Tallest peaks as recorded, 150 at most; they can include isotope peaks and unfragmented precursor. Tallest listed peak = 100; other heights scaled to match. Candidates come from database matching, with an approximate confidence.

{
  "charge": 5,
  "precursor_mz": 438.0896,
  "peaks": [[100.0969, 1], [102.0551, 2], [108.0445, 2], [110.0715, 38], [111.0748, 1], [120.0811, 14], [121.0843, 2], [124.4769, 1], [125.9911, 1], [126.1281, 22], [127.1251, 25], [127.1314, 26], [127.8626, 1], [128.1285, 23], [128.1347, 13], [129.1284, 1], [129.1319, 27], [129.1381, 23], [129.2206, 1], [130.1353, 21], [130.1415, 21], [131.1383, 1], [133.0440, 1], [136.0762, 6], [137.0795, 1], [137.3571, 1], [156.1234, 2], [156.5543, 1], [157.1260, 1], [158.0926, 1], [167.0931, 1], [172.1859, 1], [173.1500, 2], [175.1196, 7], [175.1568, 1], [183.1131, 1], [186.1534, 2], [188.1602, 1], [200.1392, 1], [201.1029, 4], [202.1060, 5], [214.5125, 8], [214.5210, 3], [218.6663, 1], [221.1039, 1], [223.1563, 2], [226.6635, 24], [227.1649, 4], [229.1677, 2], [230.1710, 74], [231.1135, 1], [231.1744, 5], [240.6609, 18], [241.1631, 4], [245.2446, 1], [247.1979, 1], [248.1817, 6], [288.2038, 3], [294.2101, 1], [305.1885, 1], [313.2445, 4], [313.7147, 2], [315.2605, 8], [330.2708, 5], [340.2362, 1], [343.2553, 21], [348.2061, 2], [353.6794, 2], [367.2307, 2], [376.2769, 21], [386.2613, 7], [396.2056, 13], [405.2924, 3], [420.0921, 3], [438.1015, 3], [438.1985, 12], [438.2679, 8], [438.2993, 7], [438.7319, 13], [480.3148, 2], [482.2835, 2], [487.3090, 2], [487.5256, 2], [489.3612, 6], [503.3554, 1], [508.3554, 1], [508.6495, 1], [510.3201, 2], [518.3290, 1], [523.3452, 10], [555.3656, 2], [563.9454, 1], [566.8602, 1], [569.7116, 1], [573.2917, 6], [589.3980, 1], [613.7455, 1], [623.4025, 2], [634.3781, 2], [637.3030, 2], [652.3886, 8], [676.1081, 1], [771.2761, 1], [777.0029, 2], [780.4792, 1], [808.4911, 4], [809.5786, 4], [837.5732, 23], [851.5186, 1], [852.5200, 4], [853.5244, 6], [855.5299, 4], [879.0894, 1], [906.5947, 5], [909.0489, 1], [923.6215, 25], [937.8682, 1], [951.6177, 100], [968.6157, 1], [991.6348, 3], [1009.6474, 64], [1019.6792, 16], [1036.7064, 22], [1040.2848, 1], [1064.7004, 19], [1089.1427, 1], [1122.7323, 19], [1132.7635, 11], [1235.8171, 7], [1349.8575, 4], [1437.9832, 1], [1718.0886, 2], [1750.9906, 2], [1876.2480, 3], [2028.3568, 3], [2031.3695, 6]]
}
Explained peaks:
* 376.2769 = y1
* 523.3452 = y2
* 652.3886 = y3
* 1009.6474 = y4
* 1122.7323 = y5
* 1235.8171 = y6
* 1349.8575 = y7
* 569.7116 = y8^3
* 343.2553 = b1
* 480.3148 = b2
* 240.6609 = b2^2
* 837.5732 = b3
* 951.6177 = b4
* 1064.7004 = b5
* 589.3980 = b6^2
* 555.3656 = b8^3
* 634.3781 = y3-H2O
* 991.6348 = y4-H2O
* 315.2605 = a1
* 809.5786 = a3
* 923.6215 = a4
* 1036.7064 = a5
* 487.3090 = internal-K[TMT6plex]E
* 102.0551 = imm. E
* 110.0715 = imm. H
* 120.0811 = imm. F
* 230.1710 = tag ion
* 126.1281 = reporter ion
* 127.1251 = reporter ion
* 127.1314 = reporter ion
* 128.1285 = reporter ion
* 128.1347 = reporter ion
* 129.1284 = reporter ion
* 129.1319 = reporter ion
* 129.1381 = reporter ion
* 130.1353 = reporter ion
* 130.1415 = reporter ion
* 131.1383 = reporter ion
* 111.0748 = imm. H iso1
* 121.0843 = imm. F iso1
* 231.1744 = tag ion iso1
* 241.1631 = b2^2 iso1
Putative peptide: [TMT6plex]-IHK[TMT6plex]NLIK[TMT6plex]EFK[TMT6plex] 0.99
Modified residues: a TMT 6/10/11-plex tag on the N-terminus, a TMT 6/10/11-plex tag on K3, a TMT 6/10/11-plex tag on K7 and a TMT 6/10/11-plex tag on K10
Molecular formula: C92[13C]16H180N20[15N]4O22
Bonds covered: 9 of 9
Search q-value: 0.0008
From protein: Developmentally-regulated GTP-binding protein 1 (DRG1, Q9Y295)
Protein positions: 325-334
Organism: Homo sapiens
Order taken from the database: none

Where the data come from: Sample source (organism): Homo sapiens. Experimental condition: strain: iPSC line with NKX2-1 GFP and SFTPC tdTomato reporters; material: iPSC-derived alveolar epithelial type 2 cells; genotype: doxycycline-inducible KRAS G12D in AAVS1; extract: whole proteome; tmt mix: doxycycline vs vehicle. Protein digestion was performed with trypsin. The instrument was Q Exactive HF-X. Fragment peaks have been charge-reduced to 1+ wherever their charge could be determined.